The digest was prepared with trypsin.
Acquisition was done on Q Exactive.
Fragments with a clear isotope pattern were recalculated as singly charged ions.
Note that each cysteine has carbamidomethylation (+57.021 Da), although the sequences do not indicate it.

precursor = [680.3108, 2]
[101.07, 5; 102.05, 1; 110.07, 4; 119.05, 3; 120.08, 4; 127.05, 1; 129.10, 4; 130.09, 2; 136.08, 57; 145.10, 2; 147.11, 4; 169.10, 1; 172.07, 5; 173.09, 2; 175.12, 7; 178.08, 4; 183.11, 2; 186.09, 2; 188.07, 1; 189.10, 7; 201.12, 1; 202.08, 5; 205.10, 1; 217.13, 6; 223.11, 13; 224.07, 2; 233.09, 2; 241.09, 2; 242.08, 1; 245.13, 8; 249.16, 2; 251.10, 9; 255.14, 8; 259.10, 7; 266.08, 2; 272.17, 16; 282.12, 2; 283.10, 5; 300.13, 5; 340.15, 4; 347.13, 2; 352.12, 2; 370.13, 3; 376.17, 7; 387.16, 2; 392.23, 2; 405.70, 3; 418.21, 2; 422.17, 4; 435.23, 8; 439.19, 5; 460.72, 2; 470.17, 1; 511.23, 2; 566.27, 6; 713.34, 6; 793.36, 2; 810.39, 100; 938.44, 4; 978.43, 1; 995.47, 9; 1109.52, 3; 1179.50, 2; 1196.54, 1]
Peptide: YSNGQPFMYPR [99%]
Molecular formula: C62H86N16O17S; Monoisotopic mass: 1358.6078 Da; Mass error: -0.5 ppm; Observed mass: 1358.607 Da; Order taken from the database: none
Annotation:
ion	m/z
y6	810.39
immonium Y	136.08
y2	272.17
a2	223.11
y8	995.47
b2	251.10
PF internal	245.13
y2-NH3	255.14
y3	435.23
y1	175.12
SNG internal	259.10
PFM internal	376.17
y4	566.27
PF-CO internal	217.13
y5	713.34
immonium Q	101.07
NG internal	172.07
SN internal	202.08
NGQ internal	300.13
immonium F	120.08
b4	422.17
y7	938.44
y9	1109.52
y6(2+)	405.70
y3-NH3	418.21
GQ internal	186.09
y6-NH3	793.36
SNG-H2O internal	241.09
b3-H2O	347.13
b2-H2O	233.09
SNGQ internal	387.16
y10	1196.54